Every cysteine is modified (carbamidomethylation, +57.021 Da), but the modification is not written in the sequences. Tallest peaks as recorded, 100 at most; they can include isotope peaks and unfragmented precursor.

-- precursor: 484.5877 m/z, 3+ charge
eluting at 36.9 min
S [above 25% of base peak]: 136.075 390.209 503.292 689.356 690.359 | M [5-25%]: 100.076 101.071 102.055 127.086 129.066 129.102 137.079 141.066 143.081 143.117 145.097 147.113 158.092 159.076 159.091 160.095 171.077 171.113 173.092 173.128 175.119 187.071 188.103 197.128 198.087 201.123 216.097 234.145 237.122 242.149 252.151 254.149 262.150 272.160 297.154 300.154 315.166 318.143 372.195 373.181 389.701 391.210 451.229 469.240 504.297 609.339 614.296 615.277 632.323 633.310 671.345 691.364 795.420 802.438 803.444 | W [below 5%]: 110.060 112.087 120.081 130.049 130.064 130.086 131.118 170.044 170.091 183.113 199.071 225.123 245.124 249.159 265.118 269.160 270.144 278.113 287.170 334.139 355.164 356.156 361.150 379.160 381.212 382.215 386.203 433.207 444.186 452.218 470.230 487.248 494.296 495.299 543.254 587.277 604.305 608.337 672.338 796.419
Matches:
  NTVATYLGEIQSR, 99%
Modifications: none
Elemental formula: C62H102N18O22
Error: -0.2 ppm
Share of listed intensity explained: 71%
Cleavages seen: 10 of 12
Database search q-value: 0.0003
Source protein: Apolipoprotein Eb (apoeb, A0A1S3N6Y0)
Protein positions: 162-174
Protein's organism: Salmo salar
Residues the ladder does not order: N1-T2, G8-E9
Peak annotations: 175.12 y1 +R, 262.15 y2 +S, 390.21 y3 +Q, 503.29 y4 +I, 252.15 y4²⁺, 689.36 y6 +GE, 802.44 y7 +L, 216.10 b2 +NT, 315.17 b3 +V, 386.20 b4 +A, 487.25 b5 +T, 158.09 y1-NH3, 245.12 y2-NH3, 372.20 y3-H2O, 373.18 y3-NH3, 671.35 y6-H2O, 198.09 b2-H2O, 199.07 b2-NH3, 297.15 b3-H2O, 469.24 b5-H2O, 188.10 a2, 287.17 a3, 143.12 int VA-CO, 145.10 int AT-CO, 159.08 int GE-CO, 171.11 int VA, 173.09 int AT, 173.13 int TV-CO, 183.11 int TV-H2O, 187.07 int GE, 201.12 int TV, 237.12 int TY-CO, 242.15 int IQ, 254.15 int TVA-H2O, 265.12 int TY, 272.16 int TVA, 300.15 int LGE, 101.07 imm(Q), 102.06 imm(E), 112.09 imm(R-NH3), 136.08 imm(Y), 137.08 imm(Y) 13C, 391.21 y3 13C, 504.30 y4 13C, 690.36 y6 13C, 691.36 y6 13C2, 803.44 y7 13C

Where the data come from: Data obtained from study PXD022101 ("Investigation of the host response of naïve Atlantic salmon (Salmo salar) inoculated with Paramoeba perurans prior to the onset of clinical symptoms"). Organism(s): Salmo salar. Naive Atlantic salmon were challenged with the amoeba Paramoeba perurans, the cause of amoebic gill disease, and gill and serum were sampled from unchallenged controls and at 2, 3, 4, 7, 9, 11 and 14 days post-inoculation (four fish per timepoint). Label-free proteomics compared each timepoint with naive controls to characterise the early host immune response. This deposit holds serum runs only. Serum diluted in Tris/SDS buffer, reduced with DTT, FASP clean-up, iodoacetamide alkylation, trypsin digestion, C18 StageTip desalting; 60 min C18 nanoLC gradient, Q Exactive data-dependent top-12 HCD, label-free. Enzyme used for proteolysis: trypsin. For these measurements the instrument was Q Exactive and fragmentation was done by HCD.